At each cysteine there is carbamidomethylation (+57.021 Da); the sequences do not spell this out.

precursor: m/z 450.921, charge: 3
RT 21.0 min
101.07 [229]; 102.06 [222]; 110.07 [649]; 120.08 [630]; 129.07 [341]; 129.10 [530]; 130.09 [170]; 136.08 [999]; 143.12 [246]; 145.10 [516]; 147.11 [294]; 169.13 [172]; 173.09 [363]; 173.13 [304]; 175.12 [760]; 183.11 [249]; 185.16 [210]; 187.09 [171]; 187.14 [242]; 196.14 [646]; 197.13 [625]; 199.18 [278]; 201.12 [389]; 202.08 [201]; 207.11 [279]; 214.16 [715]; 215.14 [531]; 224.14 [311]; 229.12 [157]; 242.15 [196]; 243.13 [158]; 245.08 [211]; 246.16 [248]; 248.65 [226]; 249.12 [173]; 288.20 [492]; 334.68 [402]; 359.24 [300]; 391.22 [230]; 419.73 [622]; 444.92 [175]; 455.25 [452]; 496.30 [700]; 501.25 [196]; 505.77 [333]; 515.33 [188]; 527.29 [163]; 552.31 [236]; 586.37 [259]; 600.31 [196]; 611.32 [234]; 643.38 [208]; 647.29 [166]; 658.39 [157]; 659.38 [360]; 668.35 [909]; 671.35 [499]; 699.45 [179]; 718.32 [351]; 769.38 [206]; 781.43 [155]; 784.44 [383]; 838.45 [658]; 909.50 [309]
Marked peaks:
175.12	y1
246.16	y2
359.24	y3
496.30	y4
248.65	y4(2+)
611.32	y5
668.35	y6
334.68	y6(2+)
781.43	y7
391.22	y7(2+)
838.45	y8
419.73	y8(2+)
455.25	y9(2+)
505.77	y10(2+)
242.15	b2
224.14	b2-H2O
552.31	b6-H2O
101.07	a1
214.16	a2
444.92	parent-H2O(3+)
129.07	internal AG
145.10	internal TA-CO
173.09	internal TA
173.13	internal VT-CO
183.11	internal VT-H2O
201.12	internal VT
110.07	immonium H
Possible sequences:
1. QIVTAGLGDHLAR - 99%
Modified residues: none | Calculated monoisotopic mass: 1349.7415 Da | Share of listed intensity explained: 49% | Neutral mass: 1349.741 Da

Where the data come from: Taxonomy: Homo sapiens. Sample conditions: strain: A549; material: cell lysate. Cleavage enzyme: trypsin. The peptide ions were fragmented by HCD; the mass spectrometer was Q Exactive HF.